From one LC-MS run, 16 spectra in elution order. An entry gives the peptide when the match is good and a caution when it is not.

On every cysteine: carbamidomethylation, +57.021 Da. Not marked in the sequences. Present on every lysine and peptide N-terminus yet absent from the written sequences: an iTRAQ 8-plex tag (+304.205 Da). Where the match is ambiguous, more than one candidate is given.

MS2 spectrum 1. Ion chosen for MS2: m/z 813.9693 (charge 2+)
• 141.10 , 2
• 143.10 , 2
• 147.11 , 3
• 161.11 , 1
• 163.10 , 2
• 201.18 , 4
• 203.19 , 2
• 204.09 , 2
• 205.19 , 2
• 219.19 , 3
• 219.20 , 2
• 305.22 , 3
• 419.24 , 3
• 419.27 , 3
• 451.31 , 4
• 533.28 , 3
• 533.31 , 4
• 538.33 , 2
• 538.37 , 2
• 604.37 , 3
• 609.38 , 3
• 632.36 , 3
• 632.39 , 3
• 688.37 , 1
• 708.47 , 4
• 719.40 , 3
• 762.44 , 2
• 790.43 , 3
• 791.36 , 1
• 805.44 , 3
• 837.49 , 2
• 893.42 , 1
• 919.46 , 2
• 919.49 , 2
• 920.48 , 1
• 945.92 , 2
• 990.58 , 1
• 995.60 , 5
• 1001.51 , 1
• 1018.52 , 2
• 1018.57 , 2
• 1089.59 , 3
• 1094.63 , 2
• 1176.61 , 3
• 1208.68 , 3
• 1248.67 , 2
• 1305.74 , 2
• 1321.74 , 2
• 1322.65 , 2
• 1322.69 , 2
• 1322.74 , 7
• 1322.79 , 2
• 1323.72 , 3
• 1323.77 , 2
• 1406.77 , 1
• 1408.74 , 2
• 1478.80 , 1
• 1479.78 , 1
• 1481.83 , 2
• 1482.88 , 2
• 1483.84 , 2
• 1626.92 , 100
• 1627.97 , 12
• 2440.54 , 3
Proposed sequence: NNVSAEVASK (0.99)
Cleavages seen: 9 of 9
Annotation: 451.31 y1, 604.37 a3, 609.38 y3, 632.36 b3, 708.47 y4, 719.40 b4, 790.43 b5, 805.44 p-NH3^2, 837.49 y5, 919.49 b6, 1001.51 b7-NH3, 1018.57 b7, 1089.59 b8, 1094.63 y8, 1176.61 b9, 1208.68 y9, 1626.92 p

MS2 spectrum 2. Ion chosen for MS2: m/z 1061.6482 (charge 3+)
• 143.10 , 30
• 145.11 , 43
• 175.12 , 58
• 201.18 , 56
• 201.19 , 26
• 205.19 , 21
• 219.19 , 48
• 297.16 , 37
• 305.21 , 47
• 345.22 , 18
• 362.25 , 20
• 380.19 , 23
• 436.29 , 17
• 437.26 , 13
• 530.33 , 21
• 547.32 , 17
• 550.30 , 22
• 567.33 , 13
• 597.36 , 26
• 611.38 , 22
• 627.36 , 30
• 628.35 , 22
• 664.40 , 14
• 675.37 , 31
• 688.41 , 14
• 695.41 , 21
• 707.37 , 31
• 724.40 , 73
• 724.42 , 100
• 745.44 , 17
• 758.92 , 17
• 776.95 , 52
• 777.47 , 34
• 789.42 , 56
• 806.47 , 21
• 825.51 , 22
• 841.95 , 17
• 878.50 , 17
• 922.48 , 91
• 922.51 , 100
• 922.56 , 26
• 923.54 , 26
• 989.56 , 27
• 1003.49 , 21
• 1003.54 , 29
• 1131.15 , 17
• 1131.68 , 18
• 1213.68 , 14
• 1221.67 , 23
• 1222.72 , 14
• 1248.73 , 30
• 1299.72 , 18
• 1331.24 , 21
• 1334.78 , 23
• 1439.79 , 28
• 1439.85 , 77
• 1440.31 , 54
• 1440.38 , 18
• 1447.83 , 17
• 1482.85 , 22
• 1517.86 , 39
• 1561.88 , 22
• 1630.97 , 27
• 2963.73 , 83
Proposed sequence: GGQQNKPAQLPTKPTPPGQAVR (0.90)
Cleavages seen: 10 of 21
Annotation: 297.16 int. PAQ, 305.21 intact tag, 345.22 y3, 380.19 int. PPGQ, 547.32 b3, 550.30 int. PPGQAV, 627.36 y6, 675.37 b4, 695.41 b8^2, 707.37 y7-NH3, 724.40 y7, 776.95 y12^2, 789.42 b5, 922.51 y9, 1517.86 b9, 1630.97 b10

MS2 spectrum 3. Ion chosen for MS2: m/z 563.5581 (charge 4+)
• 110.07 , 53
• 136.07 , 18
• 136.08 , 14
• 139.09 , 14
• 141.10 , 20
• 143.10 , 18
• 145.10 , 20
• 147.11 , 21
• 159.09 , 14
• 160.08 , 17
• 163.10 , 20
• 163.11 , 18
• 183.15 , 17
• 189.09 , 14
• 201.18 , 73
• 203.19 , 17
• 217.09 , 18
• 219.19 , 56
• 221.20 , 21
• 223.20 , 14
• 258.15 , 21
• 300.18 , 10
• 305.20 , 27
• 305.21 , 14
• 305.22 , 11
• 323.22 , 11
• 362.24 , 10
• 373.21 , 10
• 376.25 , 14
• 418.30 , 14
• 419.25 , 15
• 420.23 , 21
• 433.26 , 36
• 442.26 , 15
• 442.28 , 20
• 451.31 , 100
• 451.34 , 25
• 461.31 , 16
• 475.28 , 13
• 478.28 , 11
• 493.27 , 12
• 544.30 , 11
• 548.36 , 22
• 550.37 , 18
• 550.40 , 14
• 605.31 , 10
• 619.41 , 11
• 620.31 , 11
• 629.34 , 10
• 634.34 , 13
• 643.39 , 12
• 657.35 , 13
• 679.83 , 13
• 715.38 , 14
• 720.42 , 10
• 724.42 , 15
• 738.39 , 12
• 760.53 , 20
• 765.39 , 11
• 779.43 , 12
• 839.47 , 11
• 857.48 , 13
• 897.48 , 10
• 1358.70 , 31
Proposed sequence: HTNVTQGQSFSPLVK (0.90)
Cleavages seen: 5 of 14
Annotation: 110.07 immonium H, 305.21 intact tag, 420.23 b5-H2O^2, 451.31 y1, 493.27 b6^2, 657.35 b3, 760.53 y4, 839.47 b5-H2O, 857.48 b5

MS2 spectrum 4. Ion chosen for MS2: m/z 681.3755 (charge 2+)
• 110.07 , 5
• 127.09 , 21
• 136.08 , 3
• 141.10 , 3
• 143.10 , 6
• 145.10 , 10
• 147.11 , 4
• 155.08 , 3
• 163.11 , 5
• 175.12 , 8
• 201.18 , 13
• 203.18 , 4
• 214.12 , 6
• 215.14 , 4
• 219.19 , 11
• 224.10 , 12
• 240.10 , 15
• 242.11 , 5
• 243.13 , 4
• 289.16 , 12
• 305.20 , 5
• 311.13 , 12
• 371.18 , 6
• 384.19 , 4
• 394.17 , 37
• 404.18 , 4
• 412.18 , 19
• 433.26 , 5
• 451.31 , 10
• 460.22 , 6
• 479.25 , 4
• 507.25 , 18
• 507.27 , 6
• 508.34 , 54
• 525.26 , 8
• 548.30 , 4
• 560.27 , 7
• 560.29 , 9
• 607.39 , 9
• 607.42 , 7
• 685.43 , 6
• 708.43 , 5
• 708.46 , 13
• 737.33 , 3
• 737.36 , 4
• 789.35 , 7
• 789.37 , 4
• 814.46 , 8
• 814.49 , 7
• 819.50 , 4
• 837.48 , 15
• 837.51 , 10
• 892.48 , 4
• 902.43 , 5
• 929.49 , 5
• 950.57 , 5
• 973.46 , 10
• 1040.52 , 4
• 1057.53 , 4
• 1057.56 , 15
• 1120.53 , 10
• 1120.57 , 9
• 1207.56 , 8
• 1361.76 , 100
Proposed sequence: QDEGLVAGIR (0.90)
Cleavages seen: 4 of 9
Annotation: 175.12 y1, 433.26 b1, 548.30 b2, 685.43 y7, 814.49 y8, 929.49 y9, 1057.56 b8-NH3

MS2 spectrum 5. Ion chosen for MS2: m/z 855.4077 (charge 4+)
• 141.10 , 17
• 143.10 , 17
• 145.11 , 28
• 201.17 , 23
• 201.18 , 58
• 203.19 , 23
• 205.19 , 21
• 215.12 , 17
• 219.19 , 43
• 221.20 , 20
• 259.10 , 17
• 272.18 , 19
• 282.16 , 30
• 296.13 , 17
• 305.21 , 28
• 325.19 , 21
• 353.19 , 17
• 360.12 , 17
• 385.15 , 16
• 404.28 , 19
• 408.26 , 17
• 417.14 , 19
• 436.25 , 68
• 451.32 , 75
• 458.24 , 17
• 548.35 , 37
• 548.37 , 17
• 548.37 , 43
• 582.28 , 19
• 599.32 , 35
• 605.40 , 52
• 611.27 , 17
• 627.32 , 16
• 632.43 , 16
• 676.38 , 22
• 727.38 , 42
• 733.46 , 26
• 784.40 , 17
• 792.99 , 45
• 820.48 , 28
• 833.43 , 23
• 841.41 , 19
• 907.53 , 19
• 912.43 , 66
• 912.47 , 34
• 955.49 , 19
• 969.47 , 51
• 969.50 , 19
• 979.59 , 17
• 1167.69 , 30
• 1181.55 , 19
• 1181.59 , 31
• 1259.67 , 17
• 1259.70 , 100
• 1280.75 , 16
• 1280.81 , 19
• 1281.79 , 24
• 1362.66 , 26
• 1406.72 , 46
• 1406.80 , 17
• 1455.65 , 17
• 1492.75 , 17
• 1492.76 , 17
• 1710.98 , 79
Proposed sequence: MYQGGAGPDM[+15.9949]GAGAMDDDVPPSASSGAGPK (0.45) / MYQGGAGPDMGAGAM[+15.9949]DDDVPPSASSGAGPK (0.45)
Annotation (first sequence): 305.21 intact tag, 360.12 int. PDM[+15.9949], 408.26 a1, 417.14 int. GPDM[+15.9949], 436.25 b1, 451.32 y1, 548.37 y2, 599.32 b2, 605.40 y3, 727.38 b3, 733.46 y5, 784.40 b4, 820.48 y6, 841.41 b5, 912.47 b6, 969.47 b7, 1181.55 b9, 1259.70 y11

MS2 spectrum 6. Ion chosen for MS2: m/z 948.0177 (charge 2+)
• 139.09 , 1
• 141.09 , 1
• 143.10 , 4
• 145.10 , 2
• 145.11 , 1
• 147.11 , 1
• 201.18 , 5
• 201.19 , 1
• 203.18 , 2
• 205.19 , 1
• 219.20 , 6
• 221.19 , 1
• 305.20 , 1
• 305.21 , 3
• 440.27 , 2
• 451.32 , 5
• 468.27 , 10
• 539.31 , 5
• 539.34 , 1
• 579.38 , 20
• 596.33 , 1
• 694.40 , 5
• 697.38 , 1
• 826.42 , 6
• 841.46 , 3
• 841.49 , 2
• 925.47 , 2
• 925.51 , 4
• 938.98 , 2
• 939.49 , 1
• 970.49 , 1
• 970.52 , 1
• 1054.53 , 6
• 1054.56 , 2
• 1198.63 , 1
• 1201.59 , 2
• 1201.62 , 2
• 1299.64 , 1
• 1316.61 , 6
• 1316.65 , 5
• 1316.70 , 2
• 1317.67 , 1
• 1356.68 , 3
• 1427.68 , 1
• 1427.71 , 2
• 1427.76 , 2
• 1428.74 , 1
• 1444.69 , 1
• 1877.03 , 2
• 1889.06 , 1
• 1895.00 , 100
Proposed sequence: YAGTEVEFNGAK picked at isotope +1 (0.90)
Cleavages seen: 10 of 11
Annotation: 305.21 intact tag, 440.27 a1, 451.32 y1, 468.27 b1, 539.31 b2, 579.38 y3, 596.33 b3, 697.38 b4, 826.42 b5, 925.51 b6, 1054.53 b7, 1201.59 b8

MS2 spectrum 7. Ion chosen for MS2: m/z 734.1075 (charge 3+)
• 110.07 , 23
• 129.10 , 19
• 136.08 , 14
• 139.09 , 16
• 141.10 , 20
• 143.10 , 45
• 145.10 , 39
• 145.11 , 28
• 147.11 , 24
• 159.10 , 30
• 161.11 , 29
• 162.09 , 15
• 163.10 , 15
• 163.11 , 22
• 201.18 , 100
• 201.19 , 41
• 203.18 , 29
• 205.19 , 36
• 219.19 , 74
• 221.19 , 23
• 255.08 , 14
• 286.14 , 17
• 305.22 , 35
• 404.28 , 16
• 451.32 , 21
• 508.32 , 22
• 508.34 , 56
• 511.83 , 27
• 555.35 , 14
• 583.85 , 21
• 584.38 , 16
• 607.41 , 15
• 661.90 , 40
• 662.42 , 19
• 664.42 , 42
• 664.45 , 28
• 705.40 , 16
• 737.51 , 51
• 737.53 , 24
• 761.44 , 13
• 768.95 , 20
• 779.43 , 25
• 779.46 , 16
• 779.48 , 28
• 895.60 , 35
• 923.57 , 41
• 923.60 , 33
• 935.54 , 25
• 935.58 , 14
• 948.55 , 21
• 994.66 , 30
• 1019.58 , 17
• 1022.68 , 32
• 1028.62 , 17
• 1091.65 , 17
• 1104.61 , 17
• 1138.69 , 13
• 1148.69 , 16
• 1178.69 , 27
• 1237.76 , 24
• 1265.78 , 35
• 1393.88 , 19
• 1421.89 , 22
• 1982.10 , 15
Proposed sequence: KWVSGVGVDGVGK (0.99)
Cleavages seen: 12 of 12
Annotation: 451.32 y1, 508.34 y2, 511.83 b3^2, 555.35 b4^2, 583.85 b5^2, 607.41 y3, 661.90 b7^2, 664.42 y4, 737.51 b1, 761.44 y5-H2O, 768.95 b9^2, 779.46 y5, 895.60 a2, 923.60 b2, 935.54 y7, 994.66 a3, 1022.68 b3, 1091.65 y9, 1148.69 b5-H2O, 1178.69 y10, 1265.78 b6, 1393.88 a8, 1421.89 b8

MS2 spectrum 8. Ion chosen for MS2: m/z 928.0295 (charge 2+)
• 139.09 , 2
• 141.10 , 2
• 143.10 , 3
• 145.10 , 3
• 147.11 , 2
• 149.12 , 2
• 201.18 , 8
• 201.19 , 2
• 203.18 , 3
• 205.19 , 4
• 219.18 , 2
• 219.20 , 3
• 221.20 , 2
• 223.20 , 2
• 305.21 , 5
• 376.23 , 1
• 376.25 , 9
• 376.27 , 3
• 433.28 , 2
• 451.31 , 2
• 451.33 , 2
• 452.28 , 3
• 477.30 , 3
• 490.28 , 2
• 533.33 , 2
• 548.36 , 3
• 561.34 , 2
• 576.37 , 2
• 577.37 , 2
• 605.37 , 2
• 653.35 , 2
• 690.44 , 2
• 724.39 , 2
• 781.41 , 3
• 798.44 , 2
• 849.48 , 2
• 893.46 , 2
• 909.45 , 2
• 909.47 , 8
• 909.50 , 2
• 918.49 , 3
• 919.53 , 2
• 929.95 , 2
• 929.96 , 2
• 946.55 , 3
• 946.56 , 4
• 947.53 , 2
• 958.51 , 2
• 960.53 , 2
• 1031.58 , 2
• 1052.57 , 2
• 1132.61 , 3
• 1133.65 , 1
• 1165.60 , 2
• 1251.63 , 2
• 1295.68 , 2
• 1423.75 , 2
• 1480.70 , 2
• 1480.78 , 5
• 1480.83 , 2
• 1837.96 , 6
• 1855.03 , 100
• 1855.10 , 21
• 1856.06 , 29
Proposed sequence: FSNQQPPFGPK (0.90)
Cleavages seen: 5 of 10
Annotation: 305.21 intact tag, 451.33 y1, 452.28 b1, 653.35 b3, 781.41 b4, 909.47 b5, 946.56 y6, 1855.03 p
Likely also present: AGGAYTLNTASAVTVR (2+, m/z 928.53): 724.39 b5, 1031.58 y10, 1052.57 b8, 1423.75 y14, 1480.78 y15

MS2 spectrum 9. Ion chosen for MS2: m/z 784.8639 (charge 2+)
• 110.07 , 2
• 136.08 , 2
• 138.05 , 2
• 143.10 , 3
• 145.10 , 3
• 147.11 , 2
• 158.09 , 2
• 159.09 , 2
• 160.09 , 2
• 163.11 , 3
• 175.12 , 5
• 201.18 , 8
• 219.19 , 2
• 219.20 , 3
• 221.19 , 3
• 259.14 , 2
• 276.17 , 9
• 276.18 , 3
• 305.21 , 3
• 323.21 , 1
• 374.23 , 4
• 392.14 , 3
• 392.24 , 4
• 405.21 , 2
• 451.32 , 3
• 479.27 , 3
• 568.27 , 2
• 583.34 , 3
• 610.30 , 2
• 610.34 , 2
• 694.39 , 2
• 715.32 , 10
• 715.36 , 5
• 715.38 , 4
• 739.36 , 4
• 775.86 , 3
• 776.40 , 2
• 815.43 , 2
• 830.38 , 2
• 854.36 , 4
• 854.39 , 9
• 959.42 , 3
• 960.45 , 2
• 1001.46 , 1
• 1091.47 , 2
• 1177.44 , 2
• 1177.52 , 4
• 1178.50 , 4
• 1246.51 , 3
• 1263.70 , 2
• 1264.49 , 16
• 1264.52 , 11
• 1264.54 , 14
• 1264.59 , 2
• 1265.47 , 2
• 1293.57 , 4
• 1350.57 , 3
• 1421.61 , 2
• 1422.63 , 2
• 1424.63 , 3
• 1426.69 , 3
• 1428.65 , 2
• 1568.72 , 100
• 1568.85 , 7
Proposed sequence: SSMEDFYETR (0.99)
Cleavages seen: 9 of 9
Annotation: 136.08 immonium Y, 158.09 y1-NH3, 175.12 y1, 259.14 y2-NH3, 276.17 y2, 392.24 b1, 405.21 y3, 479.27 b2, 568.27 y4, 739.36 b4, 775.86 p-H2O^2, 830.38 y6, 854.39 b5, 959.42 y7, 1001.46 b6, 1293.57 b8, 1568.72 p

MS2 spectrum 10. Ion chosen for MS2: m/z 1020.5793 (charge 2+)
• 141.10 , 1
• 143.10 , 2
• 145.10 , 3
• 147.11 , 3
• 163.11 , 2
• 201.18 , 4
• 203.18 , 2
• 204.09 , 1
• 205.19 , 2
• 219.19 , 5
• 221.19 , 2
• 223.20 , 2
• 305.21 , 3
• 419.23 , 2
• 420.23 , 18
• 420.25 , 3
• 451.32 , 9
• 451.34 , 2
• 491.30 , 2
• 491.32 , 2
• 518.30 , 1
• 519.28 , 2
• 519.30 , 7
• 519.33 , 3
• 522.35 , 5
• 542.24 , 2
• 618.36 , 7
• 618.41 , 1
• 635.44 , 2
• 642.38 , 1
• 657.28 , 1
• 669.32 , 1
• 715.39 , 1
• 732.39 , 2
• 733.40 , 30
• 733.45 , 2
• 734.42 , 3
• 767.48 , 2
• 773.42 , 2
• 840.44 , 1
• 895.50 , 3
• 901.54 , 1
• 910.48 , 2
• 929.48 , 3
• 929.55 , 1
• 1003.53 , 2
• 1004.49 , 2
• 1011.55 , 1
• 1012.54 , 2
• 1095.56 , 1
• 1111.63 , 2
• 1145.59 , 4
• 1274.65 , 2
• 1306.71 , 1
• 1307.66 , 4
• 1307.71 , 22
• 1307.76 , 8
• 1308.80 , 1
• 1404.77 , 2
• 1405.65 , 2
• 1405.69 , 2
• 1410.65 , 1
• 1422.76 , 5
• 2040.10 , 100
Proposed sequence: DVVDPVTDEMLAK (0.99)
Cleavages seen: 9 of 12
Annotation: 305.21 intact tag, 420.25 b1, 451.32 y1, 491.32 a2, 519.30 b2, 522.35 y2, 542.24 int. PVTDE, 618.36 b3, 618.41 y3-NH3, 635.44 y3, 715.39 b4-H2O, 733.40 b4, 1011.55 p-H2O^2, 1145.59 b8, 1274.65 b9, 1307.71 y9, 1405.69 b10, 1422.76 y10, 2040.10 p

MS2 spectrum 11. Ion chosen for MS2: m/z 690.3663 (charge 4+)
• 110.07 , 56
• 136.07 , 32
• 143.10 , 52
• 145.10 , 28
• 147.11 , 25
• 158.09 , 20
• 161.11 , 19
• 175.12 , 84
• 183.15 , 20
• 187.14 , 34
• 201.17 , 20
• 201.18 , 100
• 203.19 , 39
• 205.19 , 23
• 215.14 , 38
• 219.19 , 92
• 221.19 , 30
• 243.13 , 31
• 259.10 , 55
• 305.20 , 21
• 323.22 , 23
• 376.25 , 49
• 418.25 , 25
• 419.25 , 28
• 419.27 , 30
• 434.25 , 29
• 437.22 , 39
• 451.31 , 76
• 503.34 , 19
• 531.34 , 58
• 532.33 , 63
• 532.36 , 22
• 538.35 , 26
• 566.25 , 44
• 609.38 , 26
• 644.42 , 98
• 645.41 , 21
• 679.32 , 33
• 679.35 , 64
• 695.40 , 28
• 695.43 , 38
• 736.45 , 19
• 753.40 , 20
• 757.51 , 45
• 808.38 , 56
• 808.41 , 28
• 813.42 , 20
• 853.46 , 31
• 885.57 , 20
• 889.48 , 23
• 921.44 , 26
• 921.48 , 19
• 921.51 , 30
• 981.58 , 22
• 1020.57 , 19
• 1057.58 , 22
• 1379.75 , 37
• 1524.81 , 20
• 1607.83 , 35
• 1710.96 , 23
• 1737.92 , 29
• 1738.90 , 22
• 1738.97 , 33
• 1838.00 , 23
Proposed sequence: EKDEREETLVLEIEFDR (0.99)
Cleavages seen: 11 of 16
Annotation: 158.09 y1-NH3, 175.12 y1, 434.25 b1, 437.22 y3, 566.25 y4, 679.35 y5, 808.38 y6, 813.42 b8^2, 921.48 y7, 981.58 b3, 1524.81 b7, 1607.83 b8-H2O, 1738.97 b9, 1838.00 b10

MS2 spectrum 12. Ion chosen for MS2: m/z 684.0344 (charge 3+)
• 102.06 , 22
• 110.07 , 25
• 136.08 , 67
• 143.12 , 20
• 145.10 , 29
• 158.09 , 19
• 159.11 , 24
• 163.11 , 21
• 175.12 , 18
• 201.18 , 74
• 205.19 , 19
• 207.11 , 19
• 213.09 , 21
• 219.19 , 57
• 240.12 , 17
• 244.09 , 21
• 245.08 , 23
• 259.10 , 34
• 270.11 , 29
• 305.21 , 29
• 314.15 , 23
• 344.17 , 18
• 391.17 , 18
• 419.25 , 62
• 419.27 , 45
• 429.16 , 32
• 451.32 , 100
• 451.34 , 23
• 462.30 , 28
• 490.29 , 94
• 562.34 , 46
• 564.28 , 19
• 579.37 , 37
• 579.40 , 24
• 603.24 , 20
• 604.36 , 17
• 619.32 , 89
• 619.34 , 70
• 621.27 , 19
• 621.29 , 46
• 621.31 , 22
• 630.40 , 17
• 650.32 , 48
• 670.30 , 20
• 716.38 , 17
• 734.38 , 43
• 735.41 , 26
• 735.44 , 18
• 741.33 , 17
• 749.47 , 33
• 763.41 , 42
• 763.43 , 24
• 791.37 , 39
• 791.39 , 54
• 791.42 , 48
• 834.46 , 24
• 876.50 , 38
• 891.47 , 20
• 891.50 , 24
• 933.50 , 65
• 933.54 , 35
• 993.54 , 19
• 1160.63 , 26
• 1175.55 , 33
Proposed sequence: TEDLLGLNVGLGSSGTGR (0.99)
Cleavages seen: 10 of 17
Annotation: 102.06 immonium E, 158.09 y1-NH3, 175.12 y1, 564.28 y6, 621.29 y7, 650.32 b3, 716.38 y8-H2O, 734.38 y8, 763.41 b4, 791.39 y9, 876.50 b5, 933.54 b6, 1160.63 b8

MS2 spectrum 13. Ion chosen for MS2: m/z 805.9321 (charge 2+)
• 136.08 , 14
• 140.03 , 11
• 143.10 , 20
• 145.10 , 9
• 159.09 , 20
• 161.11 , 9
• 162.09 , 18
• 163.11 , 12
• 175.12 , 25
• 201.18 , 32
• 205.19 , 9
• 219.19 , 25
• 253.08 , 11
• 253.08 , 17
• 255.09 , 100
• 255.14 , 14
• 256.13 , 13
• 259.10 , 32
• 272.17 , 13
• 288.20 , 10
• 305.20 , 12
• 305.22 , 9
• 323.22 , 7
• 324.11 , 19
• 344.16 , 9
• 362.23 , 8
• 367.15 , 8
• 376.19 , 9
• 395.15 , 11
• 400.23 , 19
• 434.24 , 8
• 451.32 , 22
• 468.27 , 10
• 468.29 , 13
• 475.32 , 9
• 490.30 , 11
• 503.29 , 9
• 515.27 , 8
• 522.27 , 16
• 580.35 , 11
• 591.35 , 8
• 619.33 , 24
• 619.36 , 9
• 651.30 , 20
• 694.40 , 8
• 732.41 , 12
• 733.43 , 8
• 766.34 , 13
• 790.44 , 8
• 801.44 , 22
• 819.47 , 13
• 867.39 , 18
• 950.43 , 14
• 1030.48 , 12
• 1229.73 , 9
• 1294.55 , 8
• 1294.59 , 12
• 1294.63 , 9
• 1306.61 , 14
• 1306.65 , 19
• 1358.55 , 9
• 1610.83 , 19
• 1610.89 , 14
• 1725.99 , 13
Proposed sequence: YLTWLDDQPR (0.90)
Cleavages seen: 5 of 9
Annotation: 136.08 immonium Y, 159.09 immonium W, 175.12 y1, 255.14 y2-NH3, 272.17 y2, 400.23 y3, 468.27 b1, 1030.48 y8, 1610.83 p

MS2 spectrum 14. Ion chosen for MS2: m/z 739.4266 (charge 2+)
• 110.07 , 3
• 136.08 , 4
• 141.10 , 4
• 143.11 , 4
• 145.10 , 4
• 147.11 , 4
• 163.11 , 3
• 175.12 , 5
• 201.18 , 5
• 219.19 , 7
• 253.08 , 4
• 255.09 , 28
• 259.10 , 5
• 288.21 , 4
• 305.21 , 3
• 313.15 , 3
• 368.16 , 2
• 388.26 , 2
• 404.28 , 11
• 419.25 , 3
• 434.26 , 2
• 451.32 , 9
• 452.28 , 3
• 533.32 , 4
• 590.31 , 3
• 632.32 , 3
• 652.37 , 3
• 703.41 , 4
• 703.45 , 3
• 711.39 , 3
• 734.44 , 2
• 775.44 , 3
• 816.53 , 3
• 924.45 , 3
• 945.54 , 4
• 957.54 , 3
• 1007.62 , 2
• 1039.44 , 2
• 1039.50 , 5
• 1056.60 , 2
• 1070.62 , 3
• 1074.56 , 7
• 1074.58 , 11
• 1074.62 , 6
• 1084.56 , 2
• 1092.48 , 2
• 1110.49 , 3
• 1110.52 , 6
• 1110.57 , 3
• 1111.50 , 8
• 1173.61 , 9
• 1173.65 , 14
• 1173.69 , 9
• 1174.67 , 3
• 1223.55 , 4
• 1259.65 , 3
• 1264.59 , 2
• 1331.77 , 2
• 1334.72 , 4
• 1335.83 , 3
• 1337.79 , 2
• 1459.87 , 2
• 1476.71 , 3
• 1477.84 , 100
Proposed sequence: VEELLSLQSR (0.90)
Cleavages seen: 4 of 9
Annotation: 175.12 y1, 305.21 intact tag, 404.28 b1, 533.32 b2, 703.41 y6, 775.44 b4, 945.54 y8, 1074.58 y9, 1477.84 p

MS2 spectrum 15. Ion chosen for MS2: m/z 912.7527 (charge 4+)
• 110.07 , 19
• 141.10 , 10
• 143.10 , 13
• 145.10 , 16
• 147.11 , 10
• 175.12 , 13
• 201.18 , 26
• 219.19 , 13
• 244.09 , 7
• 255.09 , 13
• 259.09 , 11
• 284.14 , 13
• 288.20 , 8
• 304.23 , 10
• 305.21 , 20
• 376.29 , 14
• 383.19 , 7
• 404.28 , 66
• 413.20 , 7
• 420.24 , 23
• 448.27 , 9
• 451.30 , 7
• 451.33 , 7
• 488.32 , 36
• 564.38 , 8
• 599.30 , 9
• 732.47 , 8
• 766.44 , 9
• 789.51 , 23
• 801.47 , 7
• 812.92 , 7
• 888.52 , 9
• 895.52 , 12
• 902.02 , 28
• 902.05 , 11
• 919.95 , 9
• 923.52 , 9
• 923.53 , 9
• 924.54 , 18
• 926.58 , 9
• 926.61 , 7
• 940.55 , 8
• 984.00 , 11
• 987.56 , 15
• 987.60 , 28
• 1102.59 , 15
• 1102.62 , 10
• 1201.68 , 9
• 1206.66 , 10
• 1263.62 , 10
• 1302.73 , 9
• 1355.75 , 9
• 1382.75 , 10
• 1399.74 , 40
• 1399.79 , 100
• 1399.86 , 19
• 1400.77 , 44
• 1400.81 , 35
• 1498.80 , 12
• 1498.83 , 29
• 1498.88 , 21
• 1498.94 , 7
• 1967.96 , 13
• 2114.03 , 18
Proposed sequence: DRPLHPWTDSDVDQFIALDPVHGPALK (0.90)
Cleavages seen: 10 of 26
Annotation: 110.07 immonium H, 305.21 intact tag, 420.24 b1, 789.51 y5, 812.92 b11^2, 919.95 b13^2, 923.53 b5, 926.58 y6, 984.00 b14^2, 1206.66 b7, 1263.62 b19^2, 2114.03 b15

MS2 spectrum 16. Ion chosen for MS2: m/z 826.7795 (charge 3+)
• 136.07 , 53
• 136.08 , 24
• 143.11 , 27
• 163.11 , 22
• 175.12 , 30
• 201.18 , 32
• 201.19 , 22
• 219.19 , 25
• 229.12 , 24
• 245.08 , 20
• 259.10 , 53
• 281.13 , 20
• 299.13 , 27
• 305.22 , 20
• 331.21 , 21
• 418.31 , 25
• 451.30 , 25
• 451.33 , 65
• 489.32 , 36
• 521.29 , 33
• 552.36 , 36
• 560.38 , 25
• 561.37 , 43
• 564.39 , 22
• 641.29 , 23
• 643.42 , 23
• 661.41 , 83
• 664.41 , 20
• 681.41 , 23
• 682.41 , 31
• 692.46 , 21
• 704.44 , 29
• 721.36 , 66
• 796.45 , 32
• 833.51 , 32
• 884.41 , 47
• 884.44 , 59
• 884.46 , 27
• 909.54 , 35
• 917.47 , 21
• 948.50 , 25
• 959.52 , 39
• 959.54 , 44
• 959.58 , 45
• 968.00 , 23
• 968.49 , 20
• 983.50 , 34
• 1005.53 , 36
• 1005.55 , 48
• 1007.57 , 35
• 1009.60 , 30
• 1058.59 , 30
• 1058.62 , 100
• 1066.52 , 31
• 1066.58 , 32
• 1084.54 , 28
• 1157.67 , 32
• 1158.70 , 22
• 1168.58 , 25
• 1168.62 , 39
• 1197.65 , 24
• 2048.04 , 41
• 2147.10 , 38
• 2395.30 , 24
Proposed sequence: TDEAYVTLLYGDEFLLGVR (0.99)
Cleavages seen: 11 of 18
Annotation: 136.07 immonium Y, 331.21 y3, 521.29 b2, 704.44 y6, 721.36 b4, 884.44 b5, 948.50 y8, 983.50 b6, 1005.53 y9, 1066.52 b7-H2O, 1084.54 b7, 1168.62 y10, 1197.65 b8

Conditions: Sample: Arachis hypogaea. Recorded for this sample: run type: fraction series; material: shell; extract: high-pH reversed-phase peptide fraction; itraq channels: mixed treatment conditions. Cleavage enzyme: trypsin. For these measurements the instrument was TripleTOF 5600.